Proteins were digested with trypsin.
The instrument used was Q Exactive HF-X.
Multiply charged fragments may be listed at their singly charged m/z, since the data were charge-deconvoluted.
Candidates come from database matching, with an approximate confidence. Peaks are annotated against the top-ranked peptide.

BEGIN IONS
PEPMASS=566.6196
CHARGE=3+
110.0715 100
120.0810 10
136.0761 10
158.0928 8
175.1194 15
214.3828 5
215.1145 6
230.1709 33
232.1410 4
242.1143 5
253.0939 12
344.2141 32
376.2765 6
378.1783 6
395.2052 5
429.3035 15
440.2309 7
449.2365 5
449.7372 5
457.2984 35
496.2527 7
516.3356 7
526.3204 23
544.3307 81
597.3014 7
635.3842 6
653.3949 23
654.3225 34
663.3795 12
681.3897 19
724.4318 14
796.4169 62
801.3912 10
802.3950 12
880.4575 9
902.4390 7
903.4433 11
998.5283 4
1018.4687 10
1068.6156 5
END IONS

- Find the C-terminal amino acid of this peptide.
  The residue is arginine (R).

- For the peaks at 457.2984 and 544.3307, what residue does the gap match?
  Subtraction gives 87.0323, which matches the residue mass of serine (S) (87.0320).

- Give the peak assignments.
  110.0715: H immonium
120.0810: F immonium
136.0761: Y immonium
158.0928: y1-NH3
175.1194: y1
215.1145: y2-NH3
230.1709: whole tag
232.1410: y2
253.0939: int HD
344.2141: b1
378.1783: y3-NH3
395.2052: y3
429.3035: a2
440.2309: b6-H2O++
449.2365: b6++
449.7372: b6++ 13C
457.2984: b2
496.2527: y4
516.3356: a3
526.3204: b3-H2O
544.3307: b3
597.3014: y5
653.3949: a4
654.3225: y6
663.3795: b4-H2O
681.3897: b4
796.4169: b5
801.3912: y7
902.4390: y8

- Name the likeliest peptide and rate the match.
  (tmt)-NISHDTFGTTYGR (0.99)

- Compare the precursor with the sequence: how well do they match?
  The theoretical m/z is 566.6197, which gives an error of -0.1 ppm.